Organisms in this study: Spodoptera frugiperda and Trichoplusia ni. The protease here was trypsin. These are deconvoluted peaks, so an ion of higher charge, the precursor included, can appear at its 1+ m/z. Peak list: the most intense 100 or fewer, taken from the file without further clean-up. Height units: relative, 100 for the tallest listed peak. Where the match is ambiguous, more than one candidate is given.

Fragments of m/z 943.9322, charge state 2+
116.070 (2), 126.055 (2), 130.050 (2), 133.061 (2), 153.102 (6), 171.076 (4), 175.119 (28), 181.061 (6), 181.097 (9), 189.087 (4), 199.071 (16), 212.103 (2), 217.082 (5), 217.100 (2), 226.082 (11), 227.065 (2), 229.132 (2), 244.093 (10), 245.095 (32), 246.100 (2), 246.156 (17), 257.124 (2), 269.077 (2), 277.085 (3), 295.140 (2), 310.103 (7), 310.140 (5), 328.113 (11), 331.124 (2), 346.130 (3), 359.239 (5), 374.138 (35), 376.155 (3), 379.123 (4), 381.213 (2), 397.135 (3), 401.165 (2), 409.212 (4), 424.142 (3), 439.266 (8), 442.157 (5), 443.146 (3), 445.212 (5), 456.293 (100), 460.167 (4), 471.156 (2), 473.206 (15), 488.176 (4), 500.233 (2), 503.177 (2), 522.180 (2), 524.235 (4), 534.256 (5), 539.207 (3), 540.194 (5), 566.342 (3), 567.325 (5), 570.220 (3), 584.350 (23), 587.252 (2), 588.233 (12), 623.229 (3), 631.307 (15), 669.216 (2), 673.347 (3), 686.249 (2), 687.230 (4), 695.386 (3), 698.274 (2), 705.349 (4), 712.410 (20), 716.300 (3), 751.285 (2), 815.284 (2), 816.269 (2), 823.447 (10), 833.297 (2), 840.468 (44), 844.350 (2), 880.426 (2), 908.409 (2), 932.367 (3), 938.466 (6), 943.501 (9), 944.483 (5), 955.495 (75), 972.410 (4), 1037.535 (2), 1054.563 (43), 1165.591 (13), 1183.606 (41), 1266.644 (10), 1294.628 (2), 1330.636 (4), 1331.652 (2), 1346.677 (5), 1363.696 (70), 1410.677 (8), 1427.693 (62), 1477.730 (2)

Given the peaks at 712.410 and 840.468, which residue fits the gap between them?
A difference of 128.058 is observed; it matches glutamine (Q), residue mass 128.059.

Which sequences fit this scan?
ESENPM[+15.9949]EVDQQQPIAR
ID confidence: 99%

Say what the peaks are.
y1	175.119
a2	189.087
b2-H2O	199.071
int NP	212.103
b2	217.082
int PM[+15.9949]-CO	217.100
int EN-H2O	226.082
y2-NH3	229.132
int EN	244.093
int PM[+15.9949]	245.095
int PM[+15.9949] isotope	246.100
y2	246.156
int QQ	257.124
int M[+15.9949]E	277.085
b3-H2O	328.113
int SEN	331.124
y3	359.239
int PM[+15.9949]E	374.138
int M[+15.9949]EV	376.155
y4-NH3	439.266
b4-H2O	442.157
y4	456.293
b4	460.167
int PM[+15.9949]EV	473.206
b5-H2O	539.207
b5-NH3	540.194
y5-NH3	567.325
y5	584.350
int PM[+15.9949]EVD	588.233
b6-H2O	686.249
b6-NH3	687.230
y6-NH3	695.386
y12-H2O++	705.349
y6	712.410
b7-H2O	815.284
b7-NH3	816.269
y7-NH3	823.447
b7	833.297
y7	840.468
b8	932.367
y8-NH3	938.466
y8	955.495
y9-NH3	1037.535
y9	1054.563
y10-H2O	1165.591
y10	1183.606
y11-CH4SO	1266.644
y11	1330.636
y12-CH4SO	1363.696
y12-NH3	1410.677
y12	1427.693
y13-CH4SO	1477.730

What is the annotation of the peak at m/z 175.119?
m/z 175.119, ion y1, the last residue (R), charge 1+.